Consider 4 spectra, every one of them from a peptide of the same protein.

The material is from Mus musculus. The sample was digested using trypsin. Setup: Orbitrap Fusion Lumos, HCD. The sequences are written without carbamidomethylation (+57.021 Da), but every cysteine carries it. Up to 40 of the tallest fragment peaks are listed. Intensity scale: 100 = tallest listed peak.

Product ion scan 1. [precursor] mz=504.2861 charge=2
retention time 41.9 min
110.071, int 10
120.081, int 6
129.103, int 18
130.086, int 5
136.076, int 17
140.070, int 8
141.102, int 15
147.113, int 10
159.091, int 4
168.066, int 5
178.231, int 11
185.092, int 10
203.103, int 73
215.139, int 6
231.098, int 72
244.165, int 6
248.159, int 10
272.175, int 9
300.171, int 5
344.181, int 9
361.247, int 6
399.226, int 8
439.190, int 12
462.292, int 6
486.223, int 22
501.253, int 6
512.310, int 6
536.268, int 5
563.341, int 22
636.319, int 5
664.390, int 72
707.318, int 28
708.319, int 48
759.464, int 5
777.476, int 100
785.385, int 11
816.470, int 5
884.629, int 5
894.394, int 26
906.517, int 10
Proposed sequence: TEITTTITK
Est. probability: 0.99
What each peak is: y7 at 777.476 | a2 at 203.103 | b2 at 231.098 | y6 at 664.390 | y5 at 563.341 | y1-18 at 129.103 | y8 at 906.517 | y2 at 248.159 | y1 at 147.113 | b3 at 344.181 | y4 at 462.292 | int. IT at 215.139 | y3 at 361.247 | y7-18 at 759.464 | y1-17 at 130.086

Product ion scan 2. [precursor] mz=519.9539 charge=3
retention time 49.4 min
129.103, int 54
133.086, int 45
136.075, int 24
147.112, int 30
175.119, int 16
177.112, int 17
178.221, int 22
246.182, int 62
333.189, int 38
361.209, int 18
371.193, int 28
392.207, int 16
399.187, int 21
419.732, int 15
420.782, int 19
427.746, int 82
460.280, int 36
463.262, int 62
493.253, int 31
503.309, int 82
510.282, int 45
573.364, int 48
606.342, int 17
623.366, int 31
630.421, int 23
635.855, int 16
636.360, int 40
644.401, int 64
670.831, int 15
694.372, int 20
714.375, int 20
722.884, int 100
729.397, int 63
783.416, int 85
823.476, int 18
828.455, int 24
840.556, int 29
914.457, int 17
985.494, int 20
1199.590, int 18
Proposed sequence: IGSRPASNMAIVDVK
Est. probability: 0.99
What each peak is: y14^2 at 722.884 | b8 at 783.416 | y6 at 644.401 | y2 at 246.182 | y1-18 at 129.103 | y5 at 573.364 | y4 at 460.280 | b10^2 at 493.253 | y1 at 147.112 | b10 at 985.494 | y13^2 at 694.372 | y14-17^2 at 714.375 | y3 at 361.209 | b9 at 914.457 | b8^2 at 392.207

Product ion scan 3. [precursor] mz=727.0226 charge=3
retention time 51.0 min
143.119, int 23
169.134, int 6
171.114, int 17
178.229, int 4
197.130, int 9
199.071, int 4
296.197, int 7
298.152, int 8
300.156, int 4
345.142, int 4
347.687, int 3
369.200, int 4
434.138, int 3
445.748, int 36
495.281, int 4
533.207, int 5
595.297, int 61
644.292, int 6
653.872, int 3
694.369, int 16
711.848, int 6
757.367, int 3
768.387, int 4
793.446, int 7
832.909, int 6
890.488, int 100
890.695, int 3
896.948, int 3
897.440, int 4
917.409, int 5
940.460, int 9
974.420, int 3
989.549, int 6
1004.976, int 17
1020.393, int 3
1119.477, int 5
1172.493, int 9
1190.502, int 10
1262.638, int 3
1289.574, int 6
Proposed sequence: AVESQELCGSEVPVVPEHGR
Est. probability: 0.99
What each peak is: y8 at 890.488 | y5 at 595.297 | y8^2 at 445.748 | a2 at 143.119 | y18^2 at 1004.976 | b2 at 171.114 | y6 at 694.369 | b11 at 1190.502 | int. VP at 197.130 | y17^2 at 940.460 | b11-18 at 1172.493 | y5^2 at 298.152 | int. VPV at 296.197 | y13^2 at 711.848 | int. VP-28 at 169.134 | b12 at 1289.574 | y9 at 989.549 | y15^2 at 832.909 | b6 at 644.292 | b8 at 917.409 | y3 at 369.200 | y14^2 at 768.387 | int. ESQ at 345.142 | y9^2 at 495.281 | b3 at 300.156 | b7 at 757.367 | y12 at 1262.638 | b9 at 974.420 | y6^2 at 347.687 | y16^2 at 896.948 | int. CGSE at 434.138

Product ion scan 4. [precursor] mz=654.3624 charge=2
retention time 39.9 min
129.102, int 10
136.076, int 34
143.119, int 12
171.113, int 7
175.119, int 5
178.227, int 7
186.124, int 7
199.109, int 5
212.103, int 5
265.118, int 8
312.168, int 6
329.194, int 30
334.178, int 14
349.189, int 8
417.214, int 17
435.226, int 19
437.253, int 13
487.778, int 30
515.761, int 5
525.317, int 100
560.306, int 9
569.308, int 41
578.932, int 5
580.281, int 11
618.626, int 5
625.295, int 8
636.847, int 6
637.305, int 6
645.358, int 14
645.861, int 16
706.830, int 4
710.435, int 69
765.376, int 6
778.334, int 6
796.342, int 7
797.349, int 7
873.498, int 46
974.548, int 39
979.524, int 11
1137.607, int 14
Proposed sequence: GLYTYGKPVPGR
Est. probability: 0.99
What each peak is: y5 at 525.317 | y7 at 710.435 | y8 at 873.498 | y10^2 at 569.308 | y9 at 974.548 | imm(Y) at 136.076 | y9^2 at 487.778 | y3 at 329.194 | b4 at 435.226 | b4-18 at 417.214 | precursor-18^2 isotope at 645.861 | y10 at 1137.607 | precursor-18^2 at 645.358 | b3 at 334.178 | y8^2 at 437.253 | a2 at 143.119 | b5-18 at 580.281 | b9 at 979.524 | y10-18^2 at 560.306 | int. YT at 265.118 | int. YGK at 349.189 | b2 at 171.113 | int. GK at 186.124 | b6-18 at 637.305 | y3-17 at 312.168 | y1 at 175.119

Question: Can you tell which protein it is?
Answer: Alpha-2-macroglobulin (A2M, Q7SIH1, Bos taurus).